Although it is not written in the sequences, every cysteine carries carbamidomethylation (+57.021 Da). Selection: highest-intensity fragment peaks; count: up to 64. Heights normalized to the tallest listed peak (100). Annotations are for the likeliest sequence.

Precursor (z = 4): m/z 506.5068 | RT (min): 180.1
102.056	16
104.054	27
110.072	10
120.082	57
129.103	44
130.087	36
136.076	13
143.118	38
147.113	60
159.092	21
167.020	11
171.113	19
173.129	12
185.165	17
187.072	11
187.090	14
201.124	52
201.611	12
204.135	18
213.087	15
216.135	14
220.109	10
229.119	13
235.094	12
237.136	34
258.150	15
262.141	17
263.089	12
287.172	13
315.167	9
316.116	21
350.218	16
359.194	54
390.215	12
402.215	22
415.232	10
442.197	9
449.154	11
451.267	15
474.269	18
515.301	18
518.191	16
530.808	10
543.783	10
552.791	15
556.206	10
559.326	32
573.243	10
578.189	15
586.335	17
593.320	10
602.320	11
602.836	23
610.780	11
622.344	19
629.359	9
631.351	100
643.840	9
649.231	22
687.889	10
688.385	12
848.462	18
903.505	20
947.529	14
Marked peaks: y1 +K 147.113, y2 +D 262.141, y3 +P 359.194, y7 848.462, y8 +V 947.529, y8^2 474.269, y9^2 +L 530.808, y10^2 +G 559.326, y11^2 +S 602.836, y12^2 +G 631.351, y13^2 +L 687.889, b2 +MM 263.089, b4 +AD 449.154, b5 +E 578.189, b6 +A 649.231, y1-H2O 129.103, y1-NH3 130.087, y12-H2O^2 622.344, b3-H2O 316.116, a2 235.094, int(LG-CO) 143.118, int(LG) 171.113, int(AD) 187.072, int(PD) 213.087, int(LGSG) 315.167, imm E 102.056, imm M 104.054, imm F 120.082, y13^2 iso1 688.385
Matches:
1. MMADEALGSGLVSRVFPDK: near certain
PTMs: none | Calculated mass: 2021.9914 Da | Mass error: +3.3 ppm | Bond coverage: 13 of 18 | Source protein: Delta(3,5)-Delta(2,4)-dienoyl-CoA isomerase, mitochondrial (ECH1, Q13011) | Position in protein: 232-250 | Species: Homo sapiens | Order not fixed by the main ion series: A3-D4, S13-F16

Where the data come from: Sample species: Homo sapiens. Conditions of this sample: material: colorectal tissue, microdissected cells (FFPE); clinical group: normal mucosa. Protease: trypsin. The fragmentation method was HCD.